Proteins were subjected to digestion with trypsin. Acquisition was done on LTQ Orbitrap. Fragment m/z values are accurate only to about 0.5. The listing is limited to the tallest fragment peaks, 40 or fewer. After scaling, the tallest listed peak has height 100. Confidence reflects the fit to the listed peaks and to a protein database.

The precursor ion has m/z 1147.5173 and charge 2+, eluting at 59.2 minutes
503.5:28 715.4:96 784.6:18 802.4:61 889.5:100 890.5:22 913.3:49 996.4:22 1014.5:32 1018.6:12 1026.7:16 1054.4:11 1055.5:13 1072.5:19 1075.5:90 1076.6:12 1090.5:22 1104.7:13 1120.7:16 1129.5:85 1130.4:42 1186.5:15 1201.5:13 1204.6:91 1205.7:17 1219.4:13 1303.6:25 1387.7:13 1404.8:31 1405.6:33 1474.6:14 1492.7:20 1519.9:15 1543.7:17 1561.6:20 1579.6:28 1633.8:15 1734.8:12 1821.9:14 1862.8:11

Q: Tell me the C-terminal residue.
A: R = arginine.

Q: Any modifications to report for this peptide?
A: No, nothing to report.

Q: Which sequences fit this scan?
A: IEETSTNDTVEGESSPDAAVSR
Assignment confidence: 0.99

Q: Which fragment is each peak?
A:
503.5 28 y5
715.4 96 y7
784.6 18 unknown
802.4 61 y8
889.5 100 y9
890.5 22 unknown
913.3 49 unknown
996.4 22 unknown
1014.5 32 unknown
1018.6 12 y10
1026.7 16 y20^2
1054.4 11 unknown
1055.5 13 unknown
1072.5 19 b10-18
1075.5 90 y11
1076.6 12 y11 M+1
1090.5 22 b10
1104.7 13 unknown
1120.7 16 unknown
1129.5 85 unknown
1130.4 42 unknown
1186.5 15 y12-18
1201.5 13 b11-18
1204.6 91 y12
1205.7 17 y12 M+1
1219.4 13 b11
1303.6 25 y13
1387.7 13 y14-17 or b13-18
1404.8 31 y14
1405.6 33 b13
1474.6 14 b14-18
1492.7 20 b14
1519.9 15 y15
1543.7 17 unknown
1561.6 20 b15-18
1579.6 28 b15
1633.8 15 y16
1734.8 12 y17
1821.9 14 y18
1862.8 11 b18

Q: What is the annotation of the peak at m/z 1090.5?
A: The m/z 1090.5 peak is b10, meaning the first 10 residues (IEETSTNDTV), charge 1+.

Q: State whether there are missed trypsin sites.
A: Count: 0.

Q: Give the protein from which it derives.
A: Vacuolar protein sorting-associated protein 72 (VPS72, Q03388), residues 372 to 393.